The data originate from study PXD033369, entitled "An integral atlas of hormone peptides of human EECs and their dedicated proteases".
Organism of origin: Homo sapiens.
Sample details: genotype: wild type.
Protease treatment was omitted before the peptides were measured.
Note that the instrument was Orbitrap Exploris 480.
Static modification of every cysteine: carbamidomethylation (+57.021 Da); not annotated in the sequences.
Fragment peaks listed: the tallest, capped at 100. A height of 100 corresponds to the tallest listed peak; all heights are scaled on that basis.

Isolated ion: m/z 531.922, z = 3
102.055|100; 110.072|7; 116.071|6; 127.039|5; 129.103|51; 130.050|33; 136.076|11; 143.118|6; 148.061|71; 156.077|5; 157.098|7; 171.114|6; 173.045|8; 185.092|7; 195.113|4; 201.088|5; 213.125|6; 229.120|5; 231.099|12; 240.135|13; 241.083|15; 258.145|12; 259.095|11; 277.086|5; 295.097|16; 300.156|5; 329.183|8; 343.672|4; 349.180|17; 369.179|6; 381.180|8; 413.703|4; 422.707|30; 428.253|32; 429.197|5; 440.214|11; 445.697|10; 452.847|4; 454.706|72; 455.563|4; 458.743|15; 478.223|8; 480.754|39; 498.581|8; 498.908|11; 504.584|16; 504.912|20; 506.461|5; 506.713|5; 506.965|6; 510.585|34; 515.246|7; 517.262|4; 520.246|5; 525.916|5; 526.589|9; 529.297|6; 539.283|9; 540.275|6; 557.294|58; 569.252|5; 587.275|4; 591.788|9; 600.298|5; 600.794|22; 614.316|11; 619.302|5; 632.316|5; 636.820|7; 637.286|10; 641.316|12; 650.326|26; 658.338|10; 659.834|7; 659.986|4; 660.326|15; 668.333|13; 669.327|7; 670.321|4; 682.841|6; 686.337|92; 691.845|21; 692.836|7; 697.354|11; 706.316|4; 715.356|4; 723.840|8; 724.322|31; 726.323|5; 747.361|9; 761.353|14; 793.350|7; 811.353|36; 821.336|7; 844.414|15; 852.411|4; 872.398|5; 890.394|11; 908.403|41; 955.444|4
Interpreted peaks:
* 148.061 = y1 +E
* 295.097 = y2 +M(ox)
* 637.286 = y5 +KDV
* 724.322 = y6 +S
* 811.353 = y7 +S
* 908.403 = y8 +P
* 454.706 = y8^2
* 258.145 = b2 +KE
* 329.183 = b3 +A
* 428.253 = b4 +V
* 557.294 = b5 +E
* 686.337 = b6 +E
* 343.672 = b6^2
* 600.794 = b11^2
* 650.326 = b12^2 +V
* 723.840 = b13^2 +M(ox)
* 130.050 = y1-18
* 231.099 = y2-64
* 277.086 = y2-18
* 890.394 = y8-18
* 422.707 = y8-64^2
* 445.697 = y8-18^2
* 240.135 = b2-18
* 539.283 = b5-18
* 668.333 = b6-18
* 852.411 = b8-18
* 591.788 = b11-18^2
* 641.316 = b12-18^2
* 529.297 = a5
* 658.338 = a6
* 510.585 = parent-64^3
* 525.916 = parent-18^3
* 143.118 = AV-28 internal
* 157.098 = PS-28 internal
* 171.114 = AV internal
* 185.092 = PS internal
* 201.088 = EA internal
* 229.120 = VE internal
* 241.083 = EE-18 internal
* 259.095 = EE internal
* 300.156 = EAV internal
* 429.197 = EAVE internal
* 515.246 = PSSKD internal
* 614.316 = PSSKDV internal
* 102.055 = imm E
Possible peptides:
#1 KEAVEEPSSKDVM(ox)E - 99%
Modified residues: oxidation on M13
Calculated monoisotopic mass: 1592.7240 Da
Share of listed intensity explained: 65%
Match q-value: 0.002
Organism: Homo sapiens
Order not shown by the fragments: K1-E2, K10-D11